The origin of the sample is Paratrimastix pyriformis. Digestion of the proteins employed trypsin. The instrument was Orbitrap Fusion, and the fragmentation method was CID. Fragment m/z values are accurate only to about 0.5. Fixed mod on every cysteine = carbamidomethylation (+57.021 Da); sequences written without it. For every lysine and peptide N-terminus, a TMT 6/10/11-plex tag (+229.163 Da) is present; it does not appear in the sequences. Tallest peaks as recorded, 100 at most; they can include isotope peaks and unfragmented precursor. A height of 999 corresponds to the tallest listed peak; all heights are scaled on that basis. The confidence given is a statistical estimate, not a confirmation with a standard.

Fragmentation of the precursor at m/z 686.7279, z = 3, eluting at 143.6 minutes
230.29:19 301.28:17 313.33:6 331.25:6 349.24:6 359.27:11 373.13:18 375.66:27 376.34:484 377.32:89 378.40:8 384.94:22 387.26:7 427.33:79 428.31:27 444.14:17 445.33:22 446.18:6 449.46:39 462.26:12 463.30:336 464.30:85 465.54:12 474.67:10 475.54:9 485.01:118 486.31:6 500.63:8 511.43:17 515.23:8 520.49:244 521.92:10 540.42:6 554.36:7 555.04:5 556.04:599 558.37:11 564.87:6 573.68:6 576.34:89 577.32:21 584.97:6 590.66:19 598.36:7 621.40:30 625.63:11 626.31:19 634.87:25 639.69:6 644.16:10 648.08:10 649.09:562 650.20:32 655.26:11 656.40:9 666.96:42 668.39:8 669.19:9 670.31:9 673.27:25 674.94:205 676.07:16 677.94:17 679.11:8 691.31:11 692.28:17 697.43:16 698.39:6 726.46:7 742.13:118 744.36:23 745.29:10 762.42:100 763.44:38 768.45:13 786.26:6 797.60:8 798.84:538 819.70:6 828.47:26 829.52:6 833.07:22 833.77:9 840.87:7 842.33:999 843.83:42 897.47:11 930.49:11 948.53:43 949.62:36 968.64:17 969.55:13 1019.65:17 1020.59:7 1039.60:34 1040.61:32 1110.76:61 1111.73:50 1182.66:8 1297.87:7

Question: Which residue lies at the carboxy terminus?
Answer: Lysine [K].

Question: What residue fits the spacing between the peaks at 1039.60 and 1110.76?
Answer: The gap comes to 71.16. The residue that fits is alanine (A), residue mass 71.04.

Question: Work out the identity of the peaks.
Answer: {"376.34": "y1 +K", "463.30": "y2 +S", "576.34": "y3 +L", "762.42": "y5 +AD", "948.53": "y6 +W", "485.01": "b8++", "1039.60": "b9 +A", "520.49": "b9++", "1110.76": "b10 +A", "556.04": "b10++", "649.09": "b11++ +W", "742.13": "b13++ +AD", "798.84": "b14++ +L", "842.33": "b15++ +S", "445.33": "y2-H2O", "744.36": "y5-H2O", "833.07": "b15-H2O++", "377.32": "y1 13C", "446.18": "y2-H2O 13C", "464.30": "y2 13C", "577.32": "y3 13C", "745.29": "y5-H2O 13C", "763.44": "y5 13C", "1111.73": "b10 13C"}

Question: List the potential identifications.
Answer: APLSVAEAAAWADLSK (99%)

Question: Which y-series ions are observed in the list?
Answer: y1, y2, y3, y5 and y6.